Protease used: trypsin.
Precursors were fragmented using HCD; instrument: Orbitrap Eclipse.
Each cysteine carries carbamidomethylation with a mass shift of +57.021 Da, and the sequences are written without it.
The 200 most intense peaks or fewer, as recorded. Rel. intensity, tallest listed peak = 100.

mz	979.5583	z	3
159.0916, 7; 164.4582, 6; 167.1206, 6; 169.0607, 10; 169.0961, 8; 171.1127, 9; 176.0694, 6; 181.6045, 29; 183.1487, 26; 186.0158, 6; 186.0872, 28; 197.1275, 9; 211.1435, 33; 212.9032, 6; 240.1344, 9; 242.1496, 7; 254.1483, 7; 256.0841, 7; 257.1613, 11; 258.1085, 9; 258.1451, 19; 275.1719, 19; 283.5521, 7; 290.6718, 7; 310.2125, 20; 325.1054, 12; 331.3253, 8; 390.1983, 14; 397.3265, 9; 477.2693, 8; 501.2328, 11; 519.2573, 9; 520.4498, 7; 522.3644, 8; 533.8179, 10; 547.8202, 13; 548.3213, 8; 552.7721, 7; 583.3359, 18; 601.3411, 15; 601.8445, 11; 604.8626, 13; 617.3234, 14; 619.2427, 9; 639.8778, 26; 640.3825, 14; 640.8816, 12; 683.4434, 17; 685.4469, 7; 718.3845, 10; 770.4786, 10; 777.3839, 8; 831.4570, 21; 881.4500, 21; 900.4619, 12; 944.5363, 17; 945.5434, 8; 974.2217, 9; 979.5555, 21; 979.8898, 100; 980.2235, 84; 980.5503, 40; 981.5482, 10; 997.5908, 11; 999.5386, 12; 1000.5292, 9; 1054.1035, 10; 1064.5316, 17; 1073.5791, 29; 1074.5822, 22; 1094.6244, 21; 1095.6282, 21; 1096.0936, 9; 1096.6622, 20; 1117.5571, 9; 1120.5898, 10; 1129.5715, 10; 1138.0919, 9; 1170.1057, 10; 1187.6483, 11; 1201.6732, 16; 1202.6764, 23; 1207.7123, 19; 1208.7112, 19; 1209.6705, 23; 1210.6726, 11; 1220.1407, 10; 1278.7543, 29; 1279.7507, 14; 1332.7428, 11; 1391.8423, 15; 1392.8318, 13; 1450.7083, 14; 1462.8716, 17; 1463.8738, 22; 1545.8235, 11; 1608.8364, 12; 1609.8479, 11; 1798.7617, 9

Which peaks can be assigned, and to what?
275.17: y2; 390.20: y3; 617.32: y5; 831.46: y7; 944.54: y8; 1073.58: y9; 1201.67: y10; 601.34: y10^2; 1545.82: y13; 171.11: b2; 242.15: b3; 1094.62: b10; 547.82: b10^2; 1207.71: b11; 1278.75: b12; 639.88: b12^2; 1391.84: b13; 1462.87: b14; 257.16: y2-18; 258.15: y2-17; 501.23: y4-17; 979.56: precursor^3; 548.32: b10^2 isotope; 601.84: y10^2 isotope; 640.38: b12^2 isotope; 640.88: b12^2 2nd isotope; 945.54: y8 isotope; 1074.58: y9 isotope; 1095.63: b10 isotope; 1202.68: y10 isotope; 1208.71: b11 isotope; 1279.75: b12 isotope; 1463.87: b14 isotope

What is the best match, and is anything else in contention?
GLAILRNENIIALACIKELTLVQDQK (99%)

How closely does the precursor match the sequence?
A theoretical m/z of 979.5582 puts the error at +0.1 ppm.